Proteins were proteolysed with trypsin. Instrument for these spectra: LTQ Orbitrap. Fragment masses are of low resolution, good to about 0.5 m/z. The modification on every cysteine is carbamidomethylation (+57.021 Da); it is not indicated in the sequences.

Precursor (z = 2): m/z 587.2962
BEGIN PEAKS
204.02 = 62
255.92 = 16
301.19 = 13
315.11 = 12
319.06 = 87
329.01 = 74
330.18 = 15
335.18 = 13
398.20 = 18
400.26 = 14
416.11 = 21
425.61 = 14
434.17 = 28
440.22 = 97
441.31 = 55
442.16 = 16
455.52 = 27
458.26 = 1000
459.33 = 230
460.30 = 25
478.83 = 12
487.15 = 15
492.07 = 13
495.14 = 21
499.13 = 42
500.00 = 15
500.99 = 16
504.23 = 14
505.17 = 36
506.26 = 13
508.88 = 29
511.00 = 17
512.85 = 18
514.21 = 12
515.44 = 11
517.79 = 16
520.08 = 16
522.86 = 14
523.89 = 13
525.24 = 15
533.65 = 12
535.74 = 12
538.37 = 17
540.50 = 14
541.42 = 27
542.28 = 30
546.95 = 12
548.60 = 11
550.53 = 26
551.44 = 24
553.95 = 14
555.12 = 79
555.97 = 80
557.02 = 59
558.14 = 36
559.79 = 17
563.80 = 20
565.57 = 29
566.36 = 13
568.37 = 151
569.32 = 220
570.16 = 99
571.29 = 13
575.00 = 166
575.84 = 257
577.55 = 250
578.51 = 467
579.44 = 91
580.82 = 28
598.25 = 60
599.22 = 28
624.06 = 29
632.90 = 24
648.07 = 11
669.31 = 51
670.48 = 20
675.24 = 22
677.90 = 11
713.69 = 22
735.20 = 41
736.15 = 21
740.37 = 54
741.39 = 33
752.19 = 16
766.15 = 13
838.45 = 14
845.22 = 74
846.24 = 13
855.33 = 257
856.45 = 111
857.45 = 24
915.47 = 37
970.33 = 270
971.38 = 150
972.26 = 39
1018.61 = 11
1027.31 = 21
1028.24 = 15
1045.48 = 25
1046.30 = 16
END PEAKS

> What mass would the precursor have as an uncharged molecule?
(m/z − 1.00728) × 2 = 1172.578 Da.

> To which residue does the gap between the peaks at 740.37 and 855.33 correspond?
The difference is 114.96, which corresponds to aspartate (D), residue mass 115.03.

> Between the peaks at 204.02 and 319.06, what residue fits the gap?
Gap: 115.04 | Match: aspartate (D) | Residue mass: 115.03

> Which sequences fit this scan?
RGDAVVAADDGK (very high, 99%)

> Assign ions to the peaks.
578.51 precursor-H2O²⁺ | 970.33 b10 | 855.33 b9 | 971.38 b10 13C | 856.45 b9 13C | 319.06 y3 | 329.01 b3 | 204.02 y2 | 598.25 b6 | 740.37 b8 | 669.31 b7 | 499.13 b5 | 505.17 y5 | 741.39 b8 13C | 599.22 b6 13C | 434.17 y4 | 675.24 y7 | 416.11 y4-H2O | 1027.31 b11 | 670.48 b7 13C | 1028.24 b11 13C | 500.00 b5 13C | 506.26 y5 13C

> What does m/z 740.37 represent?
Peak at m/z 740.37, assigned b8: the first 8 residues (RGDAVVAA), charge 1+.

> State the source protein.
Peptidoglycan DD-metalloendopeptidase family protein (GJQ57_14930, A0A7X2LB63, Ralstonia pickettii), residues 186 to 197; the same sequence is also encoded elsewhere (other genes: 3).

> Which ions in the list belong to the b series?
b3, b5, b6, b7, b8, b9, b10 and b11.